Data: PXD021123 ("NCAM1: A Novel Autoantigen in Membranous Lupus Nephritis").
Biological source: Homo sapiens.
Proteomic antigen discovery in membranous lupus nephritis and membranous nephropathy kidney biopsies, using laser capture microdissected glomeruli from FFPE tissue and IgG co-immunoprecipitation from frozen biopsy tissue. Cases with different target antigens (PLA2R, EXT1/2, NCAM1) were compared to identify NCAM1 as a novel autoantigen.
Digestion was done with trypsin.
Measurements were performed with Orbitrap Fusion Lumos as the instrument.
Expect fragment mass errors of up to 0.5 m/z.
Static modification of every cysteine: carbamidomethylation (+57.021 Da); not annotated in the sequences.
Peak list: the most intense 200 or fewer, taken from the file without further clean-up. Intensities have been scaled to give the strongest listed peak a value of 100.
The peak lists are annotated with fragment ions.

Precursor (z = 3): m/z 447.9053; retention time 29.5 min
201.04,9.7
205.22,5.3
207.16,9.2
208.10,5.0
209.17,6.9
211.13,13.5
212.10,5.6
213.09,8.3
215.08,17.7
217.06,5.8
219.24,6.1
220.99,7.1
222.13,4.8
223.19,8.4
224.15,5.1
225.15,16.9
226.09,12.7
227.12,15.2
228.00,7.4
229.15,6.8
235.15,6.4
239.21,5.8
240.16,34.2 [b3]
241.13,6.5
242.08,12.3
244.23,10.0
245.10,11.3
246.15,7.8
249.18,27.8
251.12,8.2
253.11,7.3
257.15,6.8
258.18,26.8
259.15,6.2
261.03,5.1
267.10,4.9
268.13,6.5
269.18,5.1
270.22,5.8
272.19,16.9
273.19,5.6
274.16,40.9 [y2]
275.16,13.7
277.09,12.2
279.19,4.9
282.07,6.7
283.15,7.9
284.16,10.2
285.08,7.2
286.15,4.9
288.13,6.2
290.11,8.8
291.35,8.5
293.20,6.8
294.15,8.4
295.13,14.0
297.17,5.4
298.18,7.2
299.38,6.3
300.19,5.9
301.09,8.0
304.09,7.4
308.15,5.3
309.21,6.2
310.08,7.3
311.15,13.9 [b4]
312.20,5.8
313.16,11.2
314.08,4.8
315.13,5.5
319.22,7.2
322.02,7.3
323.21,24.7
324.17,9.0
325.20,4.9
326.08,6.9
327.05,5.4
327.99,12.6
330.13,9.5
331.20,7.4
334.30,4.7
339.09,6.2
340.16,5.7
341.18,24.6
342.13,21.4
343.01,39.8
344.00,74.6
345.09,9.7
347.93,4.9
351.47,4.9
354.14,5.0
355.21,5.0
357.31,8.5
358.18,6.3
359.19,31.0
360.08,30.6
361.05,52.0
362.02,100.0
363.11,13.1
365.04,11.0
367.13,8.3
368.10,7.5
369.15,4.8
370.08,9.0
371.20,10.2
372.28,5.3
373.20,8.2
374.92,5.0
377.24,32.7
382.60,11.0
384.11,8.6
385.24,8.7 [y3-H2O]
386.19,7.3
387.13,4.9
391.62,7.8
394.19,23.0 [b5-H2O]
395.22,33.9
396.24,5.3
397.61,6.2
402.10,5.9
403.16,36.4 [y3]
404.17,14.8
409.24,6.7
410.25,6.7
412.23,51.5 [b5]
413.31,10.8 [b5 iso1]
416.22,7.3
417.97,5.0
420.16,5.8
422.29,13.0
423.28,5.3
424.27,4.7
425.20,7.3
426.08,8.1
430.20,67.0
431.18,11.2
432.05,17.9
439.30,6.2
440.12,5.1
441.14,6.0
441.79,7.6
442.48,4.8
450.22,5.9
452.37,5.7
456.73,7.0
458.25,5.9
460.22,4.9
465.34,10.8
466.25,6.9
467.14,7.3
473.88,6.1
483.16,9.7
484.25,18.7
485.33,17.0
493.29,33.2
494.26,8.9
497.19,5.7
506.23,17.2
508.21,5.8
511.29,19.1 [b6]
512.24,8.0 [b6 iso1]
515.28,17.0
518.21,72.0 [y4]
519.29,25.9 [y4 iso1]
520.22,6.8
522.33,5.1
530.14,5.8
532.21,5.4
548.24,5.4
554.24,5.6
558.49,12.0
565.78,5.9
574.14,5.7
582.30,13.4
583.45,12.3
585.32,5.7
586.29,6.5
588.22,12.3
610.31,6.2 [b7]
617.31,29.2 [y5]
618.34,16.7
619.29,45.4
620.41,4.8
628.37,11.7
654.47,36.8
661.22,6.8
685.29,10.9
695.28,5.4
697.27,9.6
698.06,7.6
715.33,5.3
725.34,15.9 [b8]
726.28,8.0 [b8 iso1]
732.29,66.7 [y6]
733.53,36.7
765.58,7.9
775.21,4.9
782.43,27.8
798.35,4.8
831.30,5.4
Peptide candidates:
1. APAATVVDVDEVR - 0.99
PTMs: none
Theoretical neutral mass: 1340.6936 Da
Share of listed intensity explained: 18%
Cleavages seen: 9 of 12
Source protein: Podocin (NPHS2, Q9NP85)
Measured neutral mass: 1340.694 Da
Stretches of unproven order: A1-A3, V12-R13